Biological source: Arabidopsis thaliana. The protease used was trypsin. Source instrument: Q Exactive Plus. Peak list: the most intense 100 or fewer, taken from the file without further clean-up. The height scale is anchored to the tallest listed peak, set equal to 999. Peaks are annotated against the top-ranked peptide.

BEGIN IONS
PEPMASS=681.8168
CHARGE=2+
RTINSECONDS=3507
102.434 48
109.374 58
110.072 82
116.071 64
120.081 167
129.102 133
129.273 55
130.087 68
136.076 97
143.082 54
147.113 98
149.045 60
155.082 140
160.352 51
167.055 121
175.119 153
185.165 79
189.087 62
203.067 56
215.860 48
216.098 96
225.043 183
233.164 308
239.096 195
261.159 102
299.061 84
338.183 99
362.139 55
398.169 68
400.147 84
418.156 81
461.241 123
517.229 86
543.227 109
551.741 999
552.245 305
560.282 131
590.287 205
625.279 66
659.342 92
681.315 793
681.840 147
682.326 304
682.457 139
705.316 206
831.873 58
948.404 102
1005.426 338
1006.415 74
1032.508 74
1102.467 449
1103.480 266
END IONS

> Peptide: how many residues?
Number of residues: 12.

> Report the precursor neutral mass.
(m/z − 1.00728) × 2 = 1361.619 Da.

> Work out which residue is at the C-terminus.
Arginine (R)

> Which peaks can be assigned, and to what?
  551.741 y10^2
  1102.467 y10
  1005.426 y9
  233.164 a2
  552.245 y10^2 isotope
  1103.480 y10 isotope
  705.316 y6
  590.287 y5
  120.081 imm F
  175.119 y1
  155.082 PG internal
  461.241 y4
  543.227 y10-NH3^2
  261.159 b2
  948.404 y8
  216.098 NT internal
  398.169 PGNE internal
  625.279 y11^2

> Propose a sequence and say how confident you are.
#1 IFPGNEDEANTR [99%]

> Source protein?
G-type lectin S-receptor-like serine/threonine-protein kinase At1g11303 (At1g11303, Q9SXB5), residues 658 to 669 (shared; other genes: 5).

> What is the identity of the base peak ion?
The ion y10^2 accounts for m/z 551.741: the last 10 residues (PGNEDEANTR), charge 2+.

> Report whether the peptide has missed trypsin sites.
There are none.